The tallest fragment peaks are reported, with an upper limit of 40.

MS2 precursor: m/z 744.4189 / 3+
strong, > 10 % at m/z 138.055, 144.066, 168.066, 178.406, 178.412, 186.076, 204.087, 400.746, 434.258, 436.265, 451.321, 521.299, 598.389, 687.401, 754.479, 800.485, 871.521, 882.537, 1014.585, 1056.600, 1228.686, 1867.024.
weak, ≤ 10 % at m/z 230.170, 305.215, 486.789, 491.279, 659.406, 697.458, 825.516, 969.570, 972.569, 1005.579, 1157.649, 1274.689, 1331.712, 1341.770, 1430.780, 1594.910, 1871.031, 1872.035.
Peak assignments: 1014.585 [Y0++]; 138.055 [HexNAc fragment]; 204.087 [HexNAc]; 598.389 [y2]; 687.401 [b4]; 186.076 [HexNAc-H2O]; 800.485 [b5]; 451.321 [y1]; 871.521 [b6]; 754.479 [y4]; 144.066 [HexNAc fragment]; 168.066 [HexNAc-2H2O]; 434.258 [b1]; 1056.600 [y8]; 882.537 [y6]; 1228.686 [y10]; 1430.780 [b13]; 972.569 [b7]; 1157.649 [y9]; 1331.712 [b12]; 491.279 [b2]; 1274.689 [b11]; 969.570 [y7]; 697.458 [y3]; 1341.770 [y11]; 1594.910 [y14]; 659.406 [a4]; 305.215 [whole tag]; 825.516 [y5]
Assignment: [TMTpro]-EGPVLATSSGAGVFK[TMTpro] with O-linked sugar of composition HexNAc1 (+203.079 Da); the site is not settled - 90%

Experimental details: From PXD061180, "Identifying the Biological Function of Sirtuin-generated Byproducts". This one is from Homo sapiens. The sample: strain: HCT116; material: cell lysate; extract: soluble fraction after 48-58 °C heat gradient; multiplexed treatments: water control, O-acetyl-ADP-ribose, ADP-ribose, nicotinamide, NAD, AMP (1 mM each). The proteins were cleaved with trypsin. Spectra were acquired by HCD fragmentation; the instrument was Orbitrap Fusion Lumos.